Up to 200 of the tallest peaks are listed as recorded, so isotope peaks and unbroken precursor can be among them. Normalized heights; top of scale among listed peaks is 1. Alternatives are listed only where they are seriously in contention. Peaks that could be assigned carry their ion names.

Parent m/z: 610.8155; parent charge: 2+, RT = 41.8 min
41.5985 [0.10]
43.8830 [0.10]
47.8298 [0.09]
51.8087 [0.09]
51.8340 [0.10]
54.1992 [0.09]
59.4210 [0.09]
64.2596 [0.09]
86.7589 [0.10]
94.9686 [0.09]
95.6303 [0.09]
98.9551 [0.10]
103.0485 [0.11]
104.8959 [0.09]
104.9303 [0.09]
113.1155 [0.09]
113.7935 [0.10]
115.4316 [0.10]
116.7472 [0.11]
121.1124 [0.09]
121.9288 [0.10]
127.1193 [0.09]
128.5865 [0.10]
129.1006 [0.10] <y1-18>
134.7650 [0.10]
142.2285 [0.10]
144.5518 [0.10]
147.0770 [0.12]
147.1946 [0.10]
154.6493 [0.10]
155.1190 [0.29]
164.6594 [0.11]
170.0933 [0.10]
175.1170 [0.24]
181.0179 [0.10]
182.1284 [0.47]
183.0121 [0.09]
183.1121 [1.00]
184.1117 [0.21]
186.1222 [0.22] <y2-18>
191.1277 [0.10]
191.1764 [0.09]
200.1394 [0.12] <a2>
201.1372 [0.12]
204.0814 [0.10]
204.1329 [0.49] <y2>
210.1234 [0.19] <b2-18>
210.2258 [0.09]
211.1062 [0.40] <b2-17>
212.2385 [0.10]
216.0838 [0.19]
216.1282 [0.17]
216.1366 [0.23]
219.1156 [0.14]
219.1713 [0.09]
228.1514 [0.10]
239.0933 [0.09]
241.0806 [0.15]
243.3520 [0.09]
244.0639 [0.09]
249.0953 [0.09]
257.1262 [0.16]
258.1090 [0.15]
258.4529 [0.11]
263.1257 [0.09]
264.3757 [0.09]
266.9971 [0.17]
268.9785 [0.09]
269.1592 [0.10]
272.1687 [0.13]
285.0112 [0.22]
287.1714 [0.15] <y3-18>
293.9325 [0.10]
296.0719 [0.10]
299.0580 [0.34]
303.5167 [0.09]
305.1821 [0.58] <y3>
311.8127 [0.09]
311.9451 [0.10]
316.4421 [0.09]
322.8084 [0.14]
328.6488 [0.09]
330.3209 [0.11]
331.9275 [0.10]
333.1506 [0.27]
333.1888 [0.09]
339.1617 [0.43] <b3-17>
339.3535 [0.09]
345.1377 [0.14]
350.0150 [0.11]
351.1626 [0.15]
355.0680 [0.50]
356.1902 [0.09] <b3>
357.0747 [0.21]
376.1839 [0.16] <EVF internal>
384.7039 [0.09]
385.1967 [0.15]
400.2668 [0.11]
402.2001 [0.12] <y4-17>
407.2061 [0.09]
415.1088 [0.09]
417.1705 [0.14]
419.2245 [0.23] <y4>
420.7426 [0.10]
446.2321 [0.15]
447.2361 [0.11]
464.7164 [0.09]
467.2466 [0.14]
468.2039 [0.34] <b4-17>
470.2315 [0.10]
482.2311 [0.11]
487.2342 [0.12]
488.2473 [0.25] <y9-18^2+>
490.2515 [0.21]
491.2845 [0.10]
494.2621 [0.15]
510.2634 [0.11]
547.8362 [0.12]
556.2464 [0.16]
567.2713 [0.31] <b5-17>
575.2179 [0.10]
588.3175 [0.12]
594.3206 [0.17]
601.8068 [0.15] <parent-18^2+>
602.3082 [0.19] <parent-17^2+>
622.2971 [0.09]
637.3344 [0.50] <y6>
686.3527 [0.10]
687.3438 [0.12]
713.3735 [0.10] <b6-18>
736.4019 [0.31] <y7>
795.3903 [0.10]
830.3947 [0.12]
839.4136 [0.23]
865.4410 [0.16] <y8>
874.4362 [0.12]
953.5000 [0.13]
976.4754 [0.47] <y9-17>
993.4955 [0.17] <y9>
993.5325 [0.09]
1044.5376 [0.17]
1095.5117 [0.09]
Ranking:
- QVQEVFANTGK [0.99]
Modified residues: none
Formula: C53H85N15O18
Mass error: -2.7 ppm
Explained intensity: 28%
Bond coverage: 7 of 10
Protein's organism: Chlamydomonas reinhardtii
Precursor neutral mass: 1219.616 Da
Order taken from the database: Q1-V2, F6-A7, G10-K11

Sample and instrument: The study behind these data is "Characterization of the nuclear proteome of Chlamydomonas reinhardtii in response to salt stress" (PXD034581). The sample was obtained from Chlamydomonas reinhardtii. The study examines how the green alga Chlamydomonas reinhardtii adapts to moderate salt stress, which raises neutral lipid content without slowing growth. Exponential-phase cultures were given 0.1 M NaCl or plain TAP medium for 24 hours, and the nuclear proteome was compared in three biological replicates per condition. Experimental condition: strain: CC-503 cw92 mt+; material: cells; extract: nuclear proteins; medium: TAP medium; time: 24 h. The protein sample was treated with trypsin for digestion. The instrument in this experiment was maXis.